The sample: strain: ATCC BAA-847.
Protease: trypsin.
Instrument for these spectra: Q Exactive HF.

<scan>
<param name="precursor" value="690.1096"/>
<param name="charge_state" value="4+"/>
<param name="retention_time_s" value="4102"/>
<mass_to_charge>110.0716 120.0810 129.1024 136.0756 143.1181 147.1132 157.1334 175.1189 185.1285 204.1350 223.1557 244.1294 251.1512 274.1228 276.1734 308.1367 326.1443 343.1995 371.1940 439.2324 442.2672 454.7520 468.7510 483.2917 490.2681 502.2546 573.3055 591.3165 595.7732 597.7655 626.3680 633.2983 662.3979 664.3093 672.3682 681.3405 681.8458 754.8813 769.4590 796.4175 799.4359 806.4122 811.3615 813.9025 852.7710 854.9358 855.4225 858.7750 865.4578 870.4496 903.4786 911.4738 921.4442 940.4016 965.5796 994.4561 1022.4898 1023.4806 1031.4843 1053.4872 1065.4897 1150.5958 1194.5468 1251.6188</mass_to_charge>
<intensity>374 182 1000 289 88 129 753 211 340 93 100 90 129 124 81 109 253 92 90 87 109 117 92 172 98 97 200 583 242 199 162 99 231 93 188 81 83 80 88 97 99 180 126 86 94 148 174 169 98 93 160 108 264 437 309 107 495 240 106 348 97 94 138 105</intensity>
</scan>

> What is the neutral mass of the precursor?
2756.409 Da [(m/z − 1.00728) × 4].

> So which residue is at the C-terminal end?
Arginine, i.e. R.

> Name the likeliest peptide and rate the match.
ALADKTQAHLSIEQTKTDDFQQLR (confidence 99%)

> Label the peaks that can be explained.
110.0716 immonium H, 120.0810 immonium F, 157.1334 a2, 175.1189 y1, 185.1285 b2, 343.1995 a4, 371.1940 b4, 468.7510 b9^2, 681.3405 y11-H2O^2, 681.8458 y11-NH3^2, 754.8813 y12^2, 796.4175 y20^3, 799.4359 b8, 806.4122 y6, 854.9358 y14^2, 911.4738 y15^2, 921.4442 y7, 1022.4898 y8, 1150.5958 y9, 1251.6188 y10

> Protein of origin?
Uncharacterized protein (HCBAA847_0038, A0AAI8MKJ7), residues 18 to 41.

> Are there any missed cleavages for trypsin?
2: after K5 and K16.